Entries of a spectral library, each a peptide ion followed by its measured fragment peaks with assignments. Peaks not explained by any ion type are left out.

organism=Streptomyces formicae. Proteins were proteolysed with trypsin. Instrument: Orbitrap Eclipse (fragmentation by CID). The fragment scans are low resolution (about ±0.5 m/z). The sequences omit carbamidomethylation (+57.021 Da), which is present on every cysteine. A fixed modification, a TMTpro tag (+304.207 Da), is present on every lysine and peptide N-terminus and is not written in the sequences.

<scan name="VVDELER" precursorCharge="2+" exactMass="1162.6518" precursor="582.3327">
<mz_array>546.33 618.38 573.26 989.54 747.43 417.17 860.43 404.23 760.40 503.33 175.04</mz_array>
<intensity_array>1000 773 535 321 289 199 169 152 147 99 75</intensity_array>
<ion>"y4" "b3" "parent-18^2" "b6" "b4" "y3" "b5" "b1" "y6" "b2" "y1"</ion>
</scan>
Probability: 0.99

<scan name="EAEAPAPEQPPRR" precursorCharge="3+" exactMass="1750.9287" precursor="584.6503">
<mz_array>559.74 634.35 705.39 873.51 440.26 789.45 525.29 1099.58 524.26 635.31 327.16 434.25 659.77 879.49 508.36 862.46 706.37 505.27 653.41 874.53 1227.64 428.33</mz_array>
<intensity_array>1000 645 442 419 387 293 148 147 146 142 135 128 121 121 105 92 84 78 67 66 50 46</intensity_array>
<ion>"y10^2" "b3" "b4" "b6" "y7^2" "b12^2" "y4" "b8" "y9^2" "b3 M+1" "y5^2" "b1" "y12^2" "y7" "y4-17" "y7-17" "b4 M+1" "b2" "y5" "b6 M+1" "b9" "y3"</ion>
</scan>
Probability: 0.99

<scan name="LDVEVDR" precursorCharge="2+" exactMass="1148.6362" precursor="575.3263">
<mz_array>617.33 533.42 975.57 566.27 761.47 389.21 175.10 860.48 418.30 632.40 732.36</mz_array>
<intensity_array>1000 979 911 799 482 360 242 188 161 134 116</intensity_array>
<ion>"y5" "b2" "b6" "parent-18^2" "b4" "y3" "y1" "b5" "b1" "b3" "y6"</ion>
</scan>
Probability: 0.99

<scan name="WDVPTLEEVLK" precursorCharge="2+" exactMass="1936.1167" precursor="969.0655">
<mz_array>1232.72 606.36 705.42 1331.80 1486.83 1373.78 451.31 1446.86 564.39 1145.55 1274.59 921.57 677.40 663.53 1332.80 1374.79 607.30 491.30 903.44 792.44 1034.65 1487.73 1447.93 1146.63 1135.64 1275.59 922.53 706.26</mz_array>
<intensity_array>1000 636 615 465 251 245 190 189 138 137 129 102 96 88 83 62 61 60 60 60 52 47 40 40 35 27 22 21</intensity_array>
<ion>"y8" "b2" "b3" "y9" "b10" "b9" "y1" "y10" "y2" "b7" "b8" "y5" "a3" "y3" "y9 M+1" "b9 M+1" "b2 M+1" "b1" "b5" "y4" "y6" "b10 M+1" "y10 M+1" "b7 M+1" "y7" "b8 M+1" "y5 M+1" "b3 M+1"</ion>
</scan>
Probability: 0.99